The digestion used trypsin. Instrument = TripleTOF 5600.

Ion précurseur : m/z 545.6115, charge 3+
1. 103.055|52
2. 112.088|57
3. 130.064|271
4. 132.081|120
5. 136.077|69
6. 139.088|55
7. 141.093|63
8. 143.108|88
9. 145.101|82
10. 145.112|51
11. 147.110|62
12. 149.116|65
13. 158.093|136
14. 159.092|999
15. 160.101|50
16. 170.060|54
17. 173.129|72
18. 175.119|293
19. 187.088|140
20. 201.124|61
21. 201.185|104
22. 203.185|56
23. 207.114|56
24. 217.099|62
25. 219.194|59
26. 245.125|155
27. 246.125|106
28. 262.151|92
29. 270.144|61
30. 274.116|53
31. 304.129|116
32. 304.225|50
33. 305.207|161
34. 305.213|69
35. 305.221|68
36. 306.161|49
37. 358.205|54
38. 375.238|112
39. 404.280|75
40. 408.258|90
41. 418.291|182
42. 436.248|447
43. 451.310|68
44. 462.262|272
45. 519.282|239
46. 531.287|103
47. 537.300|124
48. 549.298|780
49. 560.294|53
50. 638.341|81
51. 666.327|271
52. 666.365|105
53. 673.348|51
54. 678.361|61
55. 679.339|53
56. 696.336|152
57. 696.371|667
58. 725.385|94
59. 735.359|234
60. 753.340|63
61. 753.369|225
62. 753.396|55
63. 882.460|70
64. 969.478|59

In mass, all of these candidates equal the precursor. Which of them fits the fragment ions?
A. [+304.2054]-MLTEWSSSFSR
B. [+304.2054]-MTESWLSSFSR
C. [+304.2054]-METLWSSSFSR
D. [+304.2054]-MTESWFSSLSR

Choose D, [+304.2054]-MTESWFSSLSR. b and y ions with a match: 3 for A, 8 for B, 4 for C and 11 for D.

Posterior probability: 90%
Identified fragments: {"159.092": "W immonium", "549.298": "y(5)", "696.371": "y(6)", "436.248": "b(1)", "175.119": "y(1)", "462.262": "y(4)", "519.282": "b(2)-H2O", "735.359": "b(4)-H2O", "753.369": "b(4)", "245.125": "y(2)-NH3", "158.093": "y(1)-NH3", "537.300": "b(2)", "375.238": "y(3)", "246.125": "internal-SW-CO", "531.287": "y(5)-H2O", "725.385": "a(4)", "262.151": "y(2)", "408.258": "a(1)", "638.341": "a(3)", "173.129": "internal-SL-CO", "882.460": "y(7)", "305.213": "tag ion", "678.361": "y(6)-H2O", "201.124": "internal-SL", "969.478": "y(8)", "112.088": "R-NH3 immonium", "358.205": "y(3)-NH3", "274.116": "internal-SW", "679.339": "y(6)-NH3"}